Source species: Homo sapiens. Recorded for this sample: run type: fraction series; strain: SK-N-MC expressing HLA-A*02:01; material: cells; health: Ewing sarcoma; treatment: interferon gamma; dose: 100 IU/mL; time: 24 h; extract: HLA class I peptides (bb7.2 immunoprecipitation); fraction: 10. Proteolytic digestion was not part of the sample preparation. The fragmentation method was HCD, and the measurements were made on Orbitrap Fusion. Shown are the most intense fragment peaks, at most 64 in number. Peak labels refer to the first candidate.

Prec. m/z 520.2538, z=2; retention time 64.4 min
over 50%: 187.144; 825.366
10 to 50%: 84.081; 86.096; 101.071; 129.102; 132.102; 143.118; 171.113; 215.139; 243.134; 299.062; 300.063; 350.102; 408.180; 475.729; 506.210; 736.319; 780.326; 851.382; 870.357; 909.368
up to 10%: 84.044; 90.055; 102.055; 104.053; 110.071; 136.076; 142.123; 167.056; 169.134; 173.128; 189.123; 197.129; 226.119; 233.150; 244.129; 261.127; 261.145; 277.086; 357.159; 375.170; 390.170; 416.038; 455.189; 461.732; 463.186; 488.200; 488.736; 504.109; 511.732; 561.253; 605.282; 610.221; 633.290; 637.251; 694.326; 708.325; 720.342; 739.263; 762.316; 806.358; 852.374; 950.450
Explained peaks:
mz,ion
90.055,y1
189.123,y2
694.326,y6
825.366,y7
215.139,b2
720.342,b6
851.382,b7
950.450,b8
475.729,b8++
171.113,y2-H2O
197.129,b2-H2O
187.144,a2
244.129,DK internal
375.170,MDK internal
506.210,MDKM internal
84.081,imm K-NH3
86.096,imm L/I
104.053,imm M
Call: TIMDKMMVA [near certain]
PTMs: none
Elemental formula: C43H78N10O13S3
Calculated monoisotopic mass: 1038.4912 Da
Mass error: +1.8 ppm
Share of listed intensity explained: 47%
Bond coverage: 5 of 8
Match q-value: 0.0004
Observed mass: 1038.493 Da
Stretches of unproven order: T1-I2, D4-M6